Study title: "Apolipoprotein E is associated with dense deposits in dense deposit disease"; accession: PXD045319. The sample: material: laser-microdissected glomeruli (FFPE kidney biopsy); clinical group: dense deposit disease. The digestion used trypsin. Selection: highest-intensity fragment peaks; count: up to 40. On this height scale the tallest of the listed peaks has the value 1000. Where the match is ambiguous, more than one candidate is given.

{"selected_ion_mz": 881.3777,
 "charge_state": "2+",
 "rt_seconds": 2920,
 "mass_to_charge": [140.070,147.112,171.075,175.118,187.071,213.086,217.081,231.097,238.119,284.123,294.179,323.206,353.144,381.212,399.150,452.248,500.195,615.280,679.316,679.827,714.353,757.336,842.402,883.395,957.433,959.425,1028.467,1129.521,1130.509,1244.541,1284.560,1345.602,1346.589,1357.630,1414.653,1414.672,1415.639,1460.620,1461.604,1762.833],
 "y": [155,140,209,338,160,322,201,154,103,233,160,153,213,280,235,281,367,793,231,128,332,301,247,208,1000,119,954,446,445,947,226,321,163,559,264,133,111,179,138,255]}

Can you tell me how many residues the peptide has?
The peptide is 16 residues long.

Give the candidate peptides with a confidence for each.
ETADTDTADQVM[+31.9898]ASFK (confidence 0.90)

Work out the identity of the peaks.
| m/z | ion |
|---|---|
| 147.112 | y1 |
| 294.179 | y2 |
| 381.212 | y3 |
| 452.248 | y4 |
| 615.280 | y5 |
| 714.353 | y6 |
| 842.402 | y7 |
| 957.433 | y8 |
| 1028.467 | y9 |
| 1129.521 | y10 |
| 1244.541 | y11 |
| 1345.602 | y12 |
| 1460.620 | y13 |
| 231.097 | b2 |
| 213.086 | b2-H2O |
| 284.123 | b3-H2O |
| 399.150 | b4-H2O |
| 500.195 | b5-H2O |
| 187.071 | int AD |
| 217.081 | int DT |

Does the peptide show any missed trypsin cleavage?
No missed cleavages.

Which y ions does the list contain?
y1, y2, y3, y4, y5, y6, y7, y8, y9, y10, y11, y12 and y13.

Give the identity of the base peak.
The annotation at m/z 957.433 is y8, which stands for the last 8 residues (DQVMASFK), charge 1+.